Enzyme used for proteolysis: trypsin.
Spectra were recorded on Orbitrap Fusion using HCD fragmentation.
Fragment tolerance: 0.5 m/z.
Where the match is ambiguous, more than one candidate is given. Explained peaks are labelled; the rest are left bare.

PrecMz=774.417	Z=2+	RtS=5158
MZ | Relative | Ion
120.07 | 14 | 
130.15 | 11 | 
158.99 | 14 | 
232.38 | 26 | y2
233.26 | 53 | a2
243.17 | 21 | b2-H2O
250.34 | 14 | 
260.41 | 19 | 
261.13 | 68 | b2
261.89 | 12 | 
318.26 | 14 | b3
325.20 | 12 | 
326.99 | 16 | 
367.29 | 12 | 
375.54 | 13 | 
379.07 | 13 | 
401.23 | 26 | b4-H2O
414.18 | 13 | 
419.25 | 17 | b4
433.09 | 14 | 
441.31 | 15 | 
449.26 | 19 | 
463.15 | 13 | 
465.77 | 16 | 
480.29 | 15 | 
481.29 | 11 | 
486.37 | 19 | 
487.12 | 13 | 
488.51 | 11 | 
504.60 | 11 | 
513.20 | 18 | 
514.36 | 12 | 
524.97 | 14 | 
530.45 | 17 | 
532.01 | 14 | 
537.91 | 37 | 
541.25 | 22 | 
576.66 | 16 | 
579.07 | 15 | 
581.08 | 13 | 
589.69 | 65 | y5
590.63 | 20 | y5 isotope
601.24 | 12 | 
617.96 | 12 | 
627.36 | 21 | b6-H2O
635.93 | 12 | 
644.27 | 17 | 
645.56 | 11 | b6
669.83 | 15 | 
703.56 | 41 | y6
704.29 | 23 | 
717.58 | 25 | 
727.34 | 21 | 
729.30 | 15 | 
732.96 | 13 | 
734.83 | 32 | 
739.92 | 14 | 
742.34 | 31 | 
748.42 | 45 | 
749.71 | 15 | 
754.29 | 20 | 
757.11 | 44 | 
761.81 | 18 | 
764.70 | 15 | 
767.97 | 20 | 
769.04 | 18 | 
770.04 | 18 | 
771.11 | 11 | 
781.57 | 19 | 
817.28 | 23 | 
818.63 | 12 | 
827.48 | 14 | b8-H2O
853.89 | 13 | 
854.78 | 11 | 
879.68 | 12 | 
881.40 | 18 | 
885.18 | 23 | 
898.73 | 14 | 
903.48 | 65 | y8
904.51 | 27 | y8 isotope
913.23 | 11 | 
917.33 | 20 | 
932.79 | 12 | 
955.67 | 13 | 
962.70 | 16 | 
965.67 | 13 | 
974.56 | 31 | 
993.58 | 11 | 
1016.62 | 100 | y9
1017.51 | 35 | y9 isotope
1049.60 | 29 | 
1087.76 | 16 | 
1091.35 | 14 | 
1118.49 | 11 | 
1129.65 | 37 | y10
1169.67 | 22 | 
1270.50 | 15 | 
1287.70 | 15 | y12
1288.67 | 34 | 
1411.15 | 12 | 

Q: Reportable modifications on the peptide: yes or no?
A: Yes, the peptide has oxidation on M1.

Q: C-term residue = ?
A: R, that is, arginine.

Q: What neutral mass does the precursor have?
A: The m/z less the proton mass (1.00728), all multiplied by 2, is 1546.819 Da.

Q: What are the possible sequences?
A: M[Oxidation]LGTLLEANPFLGR, 99%